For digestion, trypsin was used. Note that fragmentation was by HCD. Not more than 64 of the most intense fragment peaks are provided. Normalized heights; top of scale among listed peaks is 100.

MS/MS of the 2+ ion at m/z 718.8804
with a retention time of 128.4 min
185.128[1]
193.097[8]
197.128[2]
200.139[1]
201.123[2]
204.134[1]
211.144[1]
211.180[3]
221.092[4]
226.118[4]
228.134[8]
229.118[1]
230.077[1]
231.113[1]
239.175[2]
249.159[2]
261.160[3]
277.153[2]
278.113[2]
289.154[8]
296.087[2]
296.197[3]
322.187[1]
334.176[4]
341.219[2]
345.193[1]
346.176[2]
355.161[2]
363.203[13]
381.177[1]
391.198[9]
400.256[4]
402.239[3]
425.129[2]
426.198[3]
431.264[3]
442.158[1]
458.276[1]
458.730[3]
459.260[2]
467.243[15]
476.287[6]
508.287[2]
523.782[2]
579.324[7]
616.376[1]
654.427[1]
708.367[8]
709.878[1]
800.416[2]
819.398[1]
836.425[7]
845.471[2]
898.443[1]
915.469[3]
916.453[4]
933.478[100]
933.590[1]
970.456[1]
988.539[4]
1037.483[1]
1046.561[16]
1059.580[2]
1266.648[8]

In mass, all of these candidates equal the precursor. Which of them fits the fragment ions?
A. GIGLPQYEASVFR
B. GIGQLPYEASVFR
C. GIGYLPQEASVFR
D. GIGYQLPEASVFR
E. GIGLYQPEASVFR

Option: C; peptide: GIGYLPQEASVFR. Totals of matched b and y ions: 7 for A, 6 for B, 12 for C, 9 for D and 9 for E.

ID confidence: firm, 99%
Peak annotations: 193.097 is internal-GY-28, 200.139 is a3, 211.144 is internal-LP, 221.092 is internal-GY, 226.118 is internal-PQ, 228.134 is b3, 249.159 is internal-YL-28, 277.153 is internal-YL, 322.187 is y2, 334.176 is internal-IGY, 346.176 is y6-17^2, 355.161 is internal-PQE, 363.203 is a4, 391.198 is b4, 426.198 is internal-PQEA, 458.730 is y8-17^2, 467.243 is y8^2, 508.287 is y4, 523.782 is y9^2, 579.324 is y5, 708.367 is y6, 709.878 is prec-18^2, 819.398 is y7-17, 836.425 is y7, 915.469 is y8-18, 916.453 is y8-17, 933.478 is y8, 1046.561 is y9, 1266.648 is y11